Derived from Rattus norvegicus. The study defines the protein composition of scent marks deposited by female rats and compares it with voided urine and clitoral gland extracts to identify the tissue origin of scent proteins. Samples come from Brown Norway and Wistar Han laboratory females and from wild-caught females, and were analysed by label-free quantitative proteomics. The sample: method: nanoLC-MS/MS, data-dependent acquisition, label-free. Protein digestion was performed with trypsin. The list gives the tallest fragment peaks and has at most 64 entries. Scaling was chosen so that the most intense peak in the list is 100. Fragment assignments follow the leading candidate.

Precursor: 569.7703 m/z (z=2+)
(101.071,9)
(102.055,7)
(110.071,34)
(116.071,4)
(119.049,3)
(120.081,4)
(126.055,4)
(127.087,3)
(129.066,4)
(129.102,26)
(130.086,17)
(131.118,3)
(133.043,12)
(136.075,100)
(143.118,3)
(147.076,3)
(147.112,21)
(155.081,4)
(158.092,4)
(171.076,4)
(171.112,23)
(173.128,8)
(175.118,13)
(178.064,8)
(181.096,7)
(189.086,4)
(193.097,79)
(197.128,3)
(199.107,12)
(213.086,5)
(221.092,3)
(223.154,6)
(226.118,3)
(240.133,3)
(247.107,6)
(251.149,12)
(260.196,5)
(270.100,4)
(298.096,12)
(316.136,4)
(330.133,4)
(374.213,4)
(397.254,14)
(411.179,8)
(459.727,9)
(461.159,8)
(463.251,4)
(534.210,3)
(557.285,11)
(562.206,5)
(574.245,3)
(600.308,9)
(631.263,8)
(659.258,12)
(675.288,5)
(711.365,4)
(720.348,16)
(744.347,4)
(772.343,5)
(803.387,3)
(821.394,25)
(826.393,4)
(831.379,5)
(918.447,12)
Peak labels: 147.11 [y1], 260.20 [y2], 397.25 [y3], 557.29 [y4], 720.35 [y5], 821.39 [y6], 918.45 [y7], 459.73 [y7^2], 221.09 [b2], 129.10 [y1-H2O], 130.09 [y1-NH3], 803.39 [y6-H2O], 193.10 [a2], 171.11 [int. PT-CO], 181.10 [int. PT-H2O], 199.11 [int. PT], 223.15 [int. HL-CO], 251.15 [int. HL], 270.10 [int. C(cam)H-CO], 298.10 [int. C(cam)H], 411.18 [int. C(cam)HL], 461.16 [int. YC(cam)H], 562.21 [int. TYC(cam)H], 574.25 [int. YC(cam)HL], 659.26 [int. PTYC(cam)H], 772.34 [int. PTYC(cam)HL], 110.07 [imm H], 133.04 [imm C(cam)], 136.08 [imm Y]
Proposed sequence: GYPTYC(cam)HLK
Probability: 99%
Lower-ranked matches: none found
Calculated monoisotopic mass: 1137.5277 Da
Error: -1.5 ppm
Share of listed intensity explained: 75%
Bond coverage: 7 of 8
Protein: Complement factor I (Cfi, Q9WUW3)
Protein's organism: Rattus norvegicus
Precursor neutral mass: 1137.526 Da